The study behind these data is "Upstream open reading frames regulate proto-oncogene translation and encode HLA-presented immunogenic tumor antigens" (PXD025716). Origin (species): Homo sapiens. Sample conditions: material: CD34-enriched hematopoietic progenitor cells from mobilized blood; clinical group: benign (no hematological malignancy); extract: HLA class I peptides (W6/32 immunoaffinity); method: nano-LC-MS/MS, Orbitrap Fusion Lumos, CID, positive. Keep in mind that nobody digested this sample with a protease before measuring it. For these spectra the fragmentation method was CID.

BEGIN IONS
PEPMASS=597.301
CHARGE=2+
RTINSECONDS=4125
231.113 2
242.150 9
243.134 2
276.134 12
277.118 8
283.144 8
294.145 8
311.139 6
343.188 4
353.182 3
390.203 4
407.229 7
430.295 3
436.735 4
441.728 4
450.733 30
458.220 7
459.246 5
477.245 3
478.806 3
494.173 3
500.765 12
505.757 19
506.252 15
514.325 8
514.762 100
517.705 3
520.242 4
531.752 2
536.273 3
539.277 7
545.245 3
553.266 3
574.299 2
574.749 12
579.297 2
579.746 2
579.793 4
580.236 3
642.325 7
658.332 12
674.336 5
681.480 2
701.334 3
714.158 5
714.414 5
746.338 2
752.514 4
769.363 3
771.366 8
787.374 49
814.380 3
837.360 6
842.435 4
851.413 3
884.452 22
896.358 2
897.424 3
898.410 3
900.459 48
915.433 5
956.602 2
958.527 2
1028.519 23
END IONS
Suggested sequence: WRSDLELQF
Match confidence: 99%
Modifications: none; Molecular formula: C55H80N14O16; Theoretical neutral mass: 1192.5877 Da; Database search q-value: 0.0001; Species: Homo sapiens; Residues the ladder does not order: W1-R2, S3-D4
Annotation:
242.150  internal LQ
243.134  internal LE
276.134  y2-H2O
277.118  y2-NH3
294.145  y2
343.188  b2
390.203  y3-NH3
407.229  y3
441.728  b7-H2O++
450.733  b7++
505.757  b8-H2O++
506.252  b8-NH3++
514.762  b8++
536.273  y4
545.245  b4
658.332  b5
769.363  b6-H2O
787.374  b6
851.413  y7
900.459  b7
1028.519  b8
Further peaks fit a co-eluting peptide: FYLEGGFSKF/2 at m/z 597.80, with b2 311.139, b4 553.266, y6 642.325, y7 771.366, b7 814.380, y8 884.452